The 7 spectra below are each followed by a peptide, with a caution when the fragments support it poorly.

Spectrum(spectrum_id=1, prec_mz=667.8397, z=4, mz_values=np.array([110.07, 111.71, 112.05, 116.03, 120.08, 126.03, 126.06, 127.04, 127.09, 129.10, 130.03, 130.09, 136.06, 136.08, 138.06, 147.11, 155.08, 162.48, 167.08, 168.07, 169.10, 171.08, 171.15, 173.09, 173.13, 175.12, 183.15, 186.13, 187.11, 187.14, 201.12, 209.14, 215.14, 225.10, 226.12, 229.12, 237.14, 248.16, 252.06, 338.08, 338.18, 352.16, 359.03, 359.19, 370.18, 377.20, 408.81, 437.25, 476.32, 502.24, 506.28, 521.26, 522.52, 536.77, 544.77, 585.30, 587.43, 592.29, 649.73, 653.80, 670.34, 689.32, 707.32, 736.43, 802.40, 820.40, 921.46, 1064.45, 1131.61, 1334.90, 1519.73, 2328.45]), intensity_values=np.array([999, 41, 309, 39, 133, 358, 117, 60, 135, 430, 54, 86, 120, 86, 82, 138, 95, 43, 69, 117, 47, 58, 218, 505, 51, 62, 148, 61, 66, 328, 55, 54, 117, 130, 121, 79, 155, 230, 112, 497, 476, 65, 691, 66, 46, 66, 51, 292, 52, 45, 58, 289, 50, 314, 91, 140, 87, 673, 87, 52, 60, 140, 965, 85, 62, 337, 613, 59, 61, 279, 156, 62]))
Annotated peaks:
ion	m/z
y1 +K	147.11
y2 +T	248.16
y3 +E	377.20
y5 +GS	521.26
y6 +A	592.29
y7 +D	707.32
y8 +I	820.40
y9 +T	921.46
b2 +IS	201.12
b3 +H	338.18
b4 +V	437.25
b7 +SVI	736.43
y1-H2O	129.10
y1-NH3	130.09
y3-H2O	359.19
y7-H2O	689.32
y8-H2O	802.40
b5-H2O	506.28
b14-H2O	1519.73
a2	173.13
int(PA)	169.10
int(VS)	187.11
int(LT-CO)	187.14
int(HV-CO)	209.14
int(LT)	215.14
int(SH)	225.10
int(ID)	229.12
int(HV)	237.14
int(PANS)	370.18
immonium H	110.07
ID: ISHVSVIHKS(+79.97)PANSPLTIDAGSETK, likely, 65%; ISHVSVIHKSPANS(+79.97)PLTIDAGSETK, unlikely, 30%
From protein: Sterile alpha motif domain-containing protein 11 (A0A913Y8Z0)
Organism: Exaiptasia diaphana
Neutral mass: 2667.330 Da

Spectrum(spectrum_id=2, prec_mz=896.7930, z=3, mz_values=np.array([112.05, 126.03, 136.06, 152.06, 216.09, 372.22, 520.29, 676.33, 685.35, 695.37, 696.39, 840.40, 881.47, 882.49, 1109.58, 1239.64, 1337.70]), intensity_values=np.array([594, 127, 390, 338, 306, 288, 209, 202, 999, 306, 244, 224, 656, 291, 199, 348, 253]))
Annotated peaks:
ion	m/z
y3 +PQK	372.22
y6 +PSE	685.35
y8 +PV	881.47
y10 +VE	1109.58
y12 +VE	1337.70
b10-H3PO4(2+)	520.29
ID: RTS(+79.97)FPGLLQGLTVEVEPVPSEPQK, possible, 55%; RT(+79.97)SFPGLLQGLTVEVEPVPSEPQK, unlikely, 30%
From protein: Rap-GAP domain-containing protein (A0A913YEX3)
Organism: Exaiptasia diaphana
Neutral mass: 2687.357 Da

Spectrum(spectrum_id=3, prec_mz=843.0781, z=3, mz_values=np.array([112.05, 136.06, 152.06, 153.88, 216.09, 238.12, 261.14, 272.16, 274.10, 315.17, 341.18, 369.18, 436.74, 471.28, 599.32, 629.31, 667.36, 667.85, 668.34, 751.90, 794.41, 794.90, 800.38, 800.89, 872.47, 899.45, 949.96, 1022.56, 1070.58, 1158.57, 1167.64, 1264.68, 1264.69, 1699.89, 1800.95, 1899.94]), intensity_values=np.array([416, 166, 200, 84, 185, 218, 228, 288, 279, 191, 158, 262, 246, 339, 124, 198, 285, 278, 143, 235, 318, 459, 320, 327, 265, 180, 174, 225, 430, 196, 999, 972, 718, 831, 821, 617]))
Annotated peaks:
ion	m/z
y8	872.47
y8(2+)	436.74
y10 +PT	1070.58
y11 +P	1167.64
y12 +P	1264.68
y15(2+) +PAS(+79.97)	800.38
y17(2+) +PT	899.45
y18(2+) +T	949.96
b3 +ADS	274.10
b6 +LLE	629.31
y13-H3PO4(2+)	667.36
y17-H3PO4	1699.89
y18-H3PO4	1800.95
b4-H2O	369.18
ID: ADSLLETPTPAS(+79.97)PPPTPATEEVVK, probable, 90%
Mods: phosphorylation on S12
Calculated mass: 2526.2142 Da
Error: -0.7 ppm
Intensity explained: 51%
From protein: histone acetyltransferase (A0A913WSB4)
Organism: Exaiptasia diaphana
Neutral mass: 2526.212 Da

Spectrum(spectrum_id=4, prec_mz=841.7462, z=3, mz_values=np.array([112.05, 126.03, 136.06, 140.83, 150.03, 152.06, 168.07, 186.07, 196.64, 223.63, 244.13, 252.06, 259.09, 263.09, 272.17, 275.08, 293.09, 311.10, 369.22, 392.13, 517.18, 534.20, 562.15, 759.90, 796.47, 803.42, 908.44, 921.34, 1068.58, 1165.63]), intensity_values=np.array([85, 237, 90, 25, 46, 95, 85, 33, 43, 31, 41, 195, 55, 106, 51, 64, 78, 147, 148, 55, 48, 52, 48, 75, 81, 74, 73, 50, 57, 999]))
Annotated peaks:
ion	m/z
y2 +PR	272.17
y3 +P	369.22
y8	796.47
y12	1068.58
y13 +P	1165.63
b10-H3PO4	908.44
ID: SPGSPKPSTS(+79.97)PPGTPGGSAASAVVPPR, unlikely, 20%; S(+79.97)PGSPKPSTSPPGTPGGSAASAVVPPR, unlikely, 15%; SPGS(+79.97)PKPSTSPPGTPGGSAASAVVPPR, unlikely, 15%
Neutral mass: 2522.217 Da

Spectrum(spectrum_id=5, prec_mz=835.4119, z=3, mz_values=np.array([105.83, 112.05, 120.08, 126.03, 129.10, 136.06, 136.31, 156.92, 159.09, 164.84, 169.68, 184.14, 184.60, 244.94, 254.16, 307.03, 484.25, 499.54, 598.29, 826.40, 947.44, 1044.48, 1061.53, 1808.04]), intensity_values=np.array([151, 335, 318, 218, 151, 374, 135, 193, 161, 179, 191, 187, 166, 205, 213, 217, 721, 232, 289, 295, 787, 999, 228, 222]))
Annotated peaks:
ion	m/z
y4	484.25
y5 +N	598.29
y7 +ID	826.40
y9 +SM	1044.48
b2 +RP	254.16
b8	947.44
ID: RPS(+79.97)VQLGEILTSVSMIDNPPDR, probable, 90%
Mods: phosphorylation on S3
Calculated mass: 2503.2142 Da
Error: -0.1 ppm
Intensity explained: 46%
From protein: C2 domain-containing protein (A0A913XI63)
Organism: Exaiptasia diaphana
Neutral mass: 2503.214 Da

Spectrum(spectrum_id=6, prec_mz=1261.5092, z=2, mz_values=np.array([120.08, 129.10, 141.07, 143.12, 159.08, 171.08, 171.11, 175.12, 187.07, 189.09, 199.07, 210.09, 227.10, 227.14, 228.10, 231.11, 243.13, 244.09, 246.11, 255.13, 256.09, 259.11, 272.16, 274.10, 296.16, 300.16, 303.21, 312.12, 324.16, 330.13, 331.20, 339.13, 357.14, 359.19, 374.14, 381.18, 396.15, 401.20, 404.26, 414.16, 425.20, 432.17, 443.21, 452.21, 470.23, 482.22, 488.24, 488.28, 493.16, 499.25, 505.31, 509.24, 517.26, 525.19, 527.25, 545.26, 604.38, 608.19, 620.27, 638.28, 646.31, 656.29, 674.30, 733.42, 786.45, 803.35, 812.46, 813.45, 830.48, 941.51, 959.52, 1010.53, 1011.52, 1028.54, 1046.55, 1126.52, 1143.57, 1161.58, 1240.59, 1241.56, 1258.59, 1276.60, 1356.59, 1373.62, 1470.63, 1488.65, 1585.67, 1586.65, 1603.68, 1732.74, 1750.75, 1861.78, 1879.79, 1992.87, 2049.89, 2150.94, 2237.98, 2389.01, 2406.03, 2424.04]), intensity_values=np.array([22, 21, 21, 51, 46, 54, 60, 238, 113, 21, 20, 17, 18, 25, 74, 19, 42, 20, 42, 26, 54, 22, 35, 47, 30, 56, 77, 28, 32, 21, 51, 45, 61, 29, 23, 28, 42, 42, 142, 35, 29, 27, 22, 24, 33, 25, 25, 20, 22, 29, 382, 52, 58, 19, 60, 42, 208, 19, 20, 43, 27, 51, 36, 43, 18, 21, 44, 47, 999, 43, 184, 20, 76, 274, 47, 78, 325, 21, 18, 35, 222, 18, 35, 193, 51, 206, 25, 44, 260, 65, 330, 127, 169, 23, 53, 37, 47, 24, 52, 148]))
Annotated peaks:
ion	m/z
y1 +R	175.12
y2 +K	303.21
y3 +T	404.26
y4 +T	505.31
y5 +V	604.38
y6 +E	733.42
y7 +P	830.48
y8 +E	959.52
y9 +S(+79.97)	1126.52
b2 +GE	187.07
b3 +S	274.10
b5 +TG	432.17
b6 +L	545.26
b7 +E	674.30
y4-NH3	488.28
y7-H2O	812.46
y7-NH3	813.45
y8-H2O	941.51
y9-H3PO4	1028.54
y10-H3PO4	1143.57
y11-H3PO4	1258.59
y12-H3PO4	1373.62
y13-H3PO4	1488.65
y14-H3PO4	1603.68
y15-H3PO4	1750.75
y16-H3PO4	1879.79
y17-H3PO4	1992.87
y18-H3PO4	2049.89
y19-H3PO4	2150.94
y20-H3PO4	2237.98
b3-H2O	256.09
b4-H2O	357.14
b5-H2O	414.16
b6-H2O	527.25
b7-H2O	656.29
b8-H2O	803.35
a2	159.08
a3	246.11
a6	517.26
a7	646.31
int(GL-CO)	143.12
int(ST-H2O)	171.08
int(GL)	171.11
int(ST)	189.09
int(EP)	227.10
int(LE)	243.13
int(TGL)	272.16
int(GLE)	300.16
int(TTK)	331.20
int(STGL)	359.19
int(TGLE)	401.20
int(FDDD)	493.16
immonium F	120.08
ID: GESTGLEFDDDDDS(+79.97)EPEVTTKR, confident, 99%
Mods: phosphorylation on S14
Calculated mass: 2521.0017 Da
Error: +0.8 ppm
Intensity explained: 78%
From protein: Uncharacterized protein (A0A913WWE5)
Organism: Exaiptasia diaphana
Neutral mass: 2521.004 Da

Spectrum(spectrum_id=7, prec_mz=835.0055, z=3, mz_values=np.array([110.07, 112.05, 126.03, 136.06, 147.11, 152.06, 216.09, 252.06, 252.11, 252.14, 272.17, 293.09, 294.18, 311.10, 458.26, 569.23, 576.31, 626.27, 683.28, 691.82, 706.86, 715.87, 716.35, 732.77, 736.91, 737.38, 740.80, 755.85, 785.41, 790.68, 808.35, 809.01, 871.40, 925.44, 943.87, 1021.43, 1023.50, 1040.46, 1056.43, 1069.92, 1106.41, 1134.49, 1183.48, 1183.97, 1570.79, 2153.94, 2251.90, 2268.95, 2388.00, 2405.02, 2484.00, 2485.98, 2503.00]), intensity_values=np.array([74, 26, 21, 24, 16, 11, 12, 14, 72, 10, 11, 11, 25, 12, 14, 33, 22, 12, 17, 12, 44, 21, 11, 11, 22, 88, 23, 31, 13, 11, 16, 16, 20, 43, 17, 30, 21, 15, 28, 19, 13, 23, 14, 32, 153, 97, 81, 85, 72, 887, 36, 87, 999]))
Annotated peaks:
ion	m/z
y1 +K	147.11
y2 +F	294.18
y5 +GPQ	576.31
y8 +YGE	925.44
y9 +D	1040.46
y18(2+)	1069.92
y19 +L	2251.90
y20(2+) +N	1183.48
b2 +HN	252.11
y11-NH3(2+)	626.27
y19-H3PO4	2153.94
y20-H3PO4(2+)	1134.49
b10-H3PO4(2+)	569.23
b12-H3PO4(2+)	683.28
b13-H3PO4(2+)	740.80
b17-H3PO4(2+)	943.87
b19-H3PO4(2+)	1056.43
precursor	2503.00
immonium H	110.07
ID: HNLS(+79.97)DDDRDSLDDYGEGPQFK, likely, 75%; HNLSDDDRDS(+79.97)LDDYGEGPQFK, unlikely, 25%
From protein: Neuroglian-like (A0A913YNL4)
Organism: Exaiptasia diaphana
Neutral mass: 2501.995 Da

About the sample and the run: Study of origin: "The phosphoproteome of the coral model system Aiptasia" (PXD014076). Sample organism: Exaiptasia diaphana. Protease used: trypsin. Fragments with a clear isotope pattern were recalculated as singly charged ions.